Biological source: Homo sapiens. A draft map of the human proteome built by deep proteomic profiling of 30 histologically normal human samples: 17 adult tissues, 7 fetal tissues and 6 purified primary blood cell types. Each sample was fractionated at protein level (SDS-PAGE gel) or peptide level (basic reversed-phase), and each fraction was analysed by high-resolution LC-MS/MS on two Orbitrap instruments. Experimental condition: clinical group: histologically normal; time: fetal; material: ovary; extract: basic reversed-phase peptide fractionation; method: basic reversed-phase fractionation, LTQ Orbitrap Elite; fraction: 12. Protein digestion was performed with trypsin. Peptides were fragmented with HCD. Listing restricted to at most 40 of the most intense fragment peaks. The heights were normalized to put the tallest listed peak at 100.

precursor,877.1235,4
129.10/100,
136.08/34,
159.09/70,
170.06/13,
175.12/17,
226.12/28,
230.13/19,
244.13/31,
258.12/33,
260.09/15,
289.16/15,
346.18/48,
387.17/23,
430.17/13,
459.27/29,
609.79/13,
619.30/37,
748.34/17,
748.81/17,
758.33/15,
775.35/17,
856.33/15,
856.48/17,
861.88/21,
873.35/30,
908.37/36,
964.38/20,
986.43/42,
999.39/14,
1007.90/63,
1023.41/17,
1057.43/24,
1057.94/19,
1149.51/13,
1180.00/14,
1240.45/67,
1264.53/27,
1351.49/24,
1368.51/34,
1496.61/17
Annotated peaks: y1 +R = 175.12 | y3 +GG = 289.16 | y4 +G = 346.18 | y5 +L = 459.27 | y6 +C[Carbamidomethyl] = 619.30 | y7 +E = 748.34 | y8 +C[Carbamidomethyl] = 908.37 | y9 +D = 1023.41 | y11 +GC[Carbamidomethyl] = 1240.45 | y12 +Q = 1368.51 | y13 +K = 1496.61 | y13²⁺ = 748.81 | y17²⁺ = 964.38 | y18²⁺ +S = 1007.90 | y19²⁺ +V = 1057.43 | b2 +WA = 258.12 | b3 +E = 387.17 | b6 +YHA = 758.33 | b7 +D = 873.35 | b8 +I = 986.43 | b9 +Y = 1149.51 | b10 +D = 1264.53 | y12-NH3 = 1351.49 | y18-NH3²⁺ = 999.39 | a2 = 230.13 | internal DK = 244.13 | internal SGD = 260.09 | internal EYH = 430.17 | imm(Y) = 136.08 | imm(W) = 159.09
Top candidate: WAEYHADIYDKVSGDMQKQGC[Carbamidomethyl]DC[Carbamidomethyl]EC[Carbamidomethyl]LGGGR, probability 99%
Elemental formula: C145H217N43O51S4
Calculated mass: 3504.4591 Da
Error: +1.6 ppm
Matched intensity: 77%
From protein: 14 kDa phosphohistidine phosphatase (PHPT1, Q9NRX4)
Measured neutral mass: 3504.465 Da
Order not shown by the fragments: W1-A2, Y4-A6, G14-Q17, G20-C21